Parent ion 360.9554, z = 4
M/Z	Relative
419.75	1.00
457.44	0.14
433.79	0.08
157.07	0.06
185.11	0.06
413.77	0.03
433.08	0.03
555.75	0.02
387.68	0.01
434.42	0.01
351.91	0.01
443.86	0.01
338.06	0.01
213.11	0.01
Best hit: ALGRPDYLASLHK (confidence 0.90)
PTMs: none; Calculated monoisotopic mass: 1439.7885 Da; Share of listed intensity explained: 84%; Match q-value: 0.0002; From protein: superoxide dismutase (BAE27_00465, A0A1E7YR88); Observed mass: 1439.792 Da
Peak annotations:
157.07  a(2)
185.11  b(2)
419.75  y(11)(3+)
457.44  y(12)(3+)

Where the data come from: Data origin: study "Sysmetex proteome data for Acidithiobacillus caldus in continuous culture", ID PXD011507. The sample originates from Acidithiobacillus caldus. Sample details: strain: DSM 8584; genome: GCF_000175575.2; setting: axenic continuous culture, 38 °C; medium: Mackintosh basal salt medium with 5 mM potassium tetrathionate, pH 2.0. For digestion, trypsin was used. Instrument: LTQ Orbitrap Elite (fragmentation by CID). Expect fragment mass errors of up to 0.5 m/z.